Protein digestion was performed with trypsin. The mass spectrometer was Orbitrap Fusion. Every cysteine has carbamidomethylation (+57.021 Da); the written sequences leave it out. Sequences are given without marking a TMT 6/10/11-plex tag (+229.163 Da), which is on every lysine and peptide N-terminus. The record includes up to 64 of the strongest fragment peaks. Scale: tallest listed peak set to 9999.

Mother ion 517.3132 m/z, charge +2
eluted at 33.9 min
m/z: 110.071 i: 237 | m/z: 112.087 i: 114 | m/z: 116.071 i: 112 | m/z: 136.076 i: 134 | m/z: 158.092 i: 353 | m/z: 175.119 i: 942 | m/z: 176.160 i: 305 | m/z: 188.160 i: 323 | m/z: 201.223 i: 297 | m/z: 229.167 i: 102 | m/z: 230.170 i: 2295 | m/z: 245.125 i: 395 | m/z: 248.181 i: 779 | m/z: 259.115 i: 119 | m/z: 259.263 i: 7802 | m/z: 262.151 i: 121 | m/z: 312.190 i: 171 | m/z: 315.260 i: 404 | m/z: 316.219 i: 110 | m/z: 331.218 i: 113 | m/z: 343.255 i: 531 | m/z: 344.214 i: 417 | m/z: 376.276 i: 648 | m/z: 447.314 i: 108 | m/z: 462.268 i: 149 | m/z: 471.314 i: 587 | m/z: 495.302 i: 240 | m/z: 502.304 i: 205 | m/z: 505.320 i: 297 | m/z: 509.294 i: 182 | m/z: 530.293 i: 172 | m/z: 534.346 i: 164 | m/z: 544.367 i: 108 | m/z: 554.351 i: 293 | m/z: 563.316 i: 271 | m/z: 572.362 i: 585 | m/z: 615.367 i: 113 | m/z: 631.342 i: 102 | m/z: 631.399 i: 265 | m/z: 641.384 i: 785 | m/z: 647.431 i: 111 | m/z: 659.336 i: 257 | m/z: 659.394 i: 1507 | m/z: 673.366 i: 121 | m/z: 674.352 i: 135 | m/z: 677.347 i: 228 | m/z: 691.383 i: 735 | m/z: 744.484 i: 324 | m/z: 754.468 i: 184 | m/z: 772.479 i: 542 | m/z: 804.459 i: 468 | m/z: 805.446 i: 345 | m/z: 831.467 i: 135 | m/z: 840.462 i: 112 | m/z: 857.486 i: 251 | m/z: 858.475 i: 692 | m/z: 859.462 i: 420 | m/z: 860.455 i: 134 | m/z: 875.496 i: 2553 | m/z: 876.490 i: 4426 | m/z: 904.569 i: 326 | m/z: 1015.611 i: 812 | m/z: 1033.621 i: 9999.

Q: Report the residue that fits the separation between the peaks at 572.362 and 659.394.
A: A gap of 87.032 fits serine (S), residue mass 87.032.

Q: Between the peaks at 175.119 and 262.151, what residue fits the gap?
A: A gap of 87.032 fits serine (S), residue mass 87.032.

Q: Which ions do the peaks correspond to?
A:
mz,ion
1033.62,prec
230.17,tag ion
659.39,b4
175.12,y1
641.38,b4-H2O
471.31,b2
572.36,b3
772.48,b5
343.26,b1
315.26,a1
245.13,y2-NH3
158.09,y1-NH3
744.48,a5
554.35,b3-H2O
563.32,y5
631.40,a4
754.47,b5-H2O
462.27,y4
674.35,y6-NH3
262.15,y2
673.37,y6-H2O
112.09,R-NH3 immonium
544.37,a3

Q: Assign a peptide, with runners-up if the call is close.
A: LQTSLSR 0.99

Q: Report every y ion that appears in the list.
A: y1, y2, y4 and y5.

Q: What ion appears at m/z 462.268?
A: The ion y4 gives the peak at m/z 462.268; it corresponds to the last 4 residues (SLSR), charge 1+.

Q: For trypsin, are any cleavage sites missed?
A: The peptide contains none.

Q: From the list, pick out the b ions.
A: b1, b2, b3, b4 and b5.